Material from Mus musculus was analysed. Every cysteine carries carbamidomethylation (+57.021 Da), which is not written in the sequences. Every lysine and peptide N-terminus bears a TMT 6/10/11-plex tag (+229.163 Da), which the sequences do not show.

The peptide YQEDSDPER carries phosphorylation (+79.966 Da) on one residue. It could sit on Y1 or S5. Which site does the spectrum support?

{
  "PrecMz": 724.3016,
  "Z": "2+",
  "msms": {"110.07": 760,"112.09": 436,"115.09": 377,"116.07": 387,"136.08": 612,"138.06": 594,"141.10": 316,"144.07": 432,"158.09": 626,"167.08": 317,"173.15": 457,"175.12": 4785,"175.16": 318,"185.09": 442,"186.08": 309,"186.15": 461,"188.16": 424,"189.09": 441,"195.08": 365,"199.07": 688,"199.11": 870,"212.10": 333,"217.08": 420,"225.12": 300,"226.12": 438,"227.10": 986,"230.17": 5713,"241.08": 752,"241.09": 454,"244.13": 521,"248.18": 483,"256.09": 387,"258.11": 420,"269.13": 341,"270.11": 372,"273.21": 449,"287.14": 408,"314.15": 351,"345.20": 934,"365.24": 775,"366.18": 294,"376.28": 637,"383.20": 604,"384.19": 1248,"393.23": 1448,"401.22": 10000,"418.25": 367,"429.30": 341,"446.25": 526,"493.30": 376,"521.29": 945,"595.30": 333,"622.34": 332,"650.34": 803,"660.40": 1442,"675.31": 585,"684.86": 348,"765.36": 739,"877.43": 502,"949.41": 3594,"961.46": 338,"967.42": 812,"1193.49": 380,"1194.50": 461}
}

S5 accounts for b1 at 393.23, b2 at 521.29 and b3 at 650.34, which Y1 cannot do. The modification resides on S5; written in full, YQEDS[+79.9663]DPER.

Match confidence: almost certain, 99%
Labelled peaks: 112.09 = immonium R-17; 136.08 = immonium Y; 158.09 = y1-17; 175.12 = y1; 199.11 = int(PE-28); 227.10 = int(PE); 230.17 = cleaved tag; 258.11 = int(QE); 287.14 = y2-17; 365.24 = a1; 383.20 = y3-18; 384.19 = y3-17; 393.23 = b1; 401.22 = y3; 493.30 = a2; 521.29 = b2; 622.34 = a3; 650.34 = b3; 675.31 = prec-98^2; 765.36 = b4; 949.41 = b6-98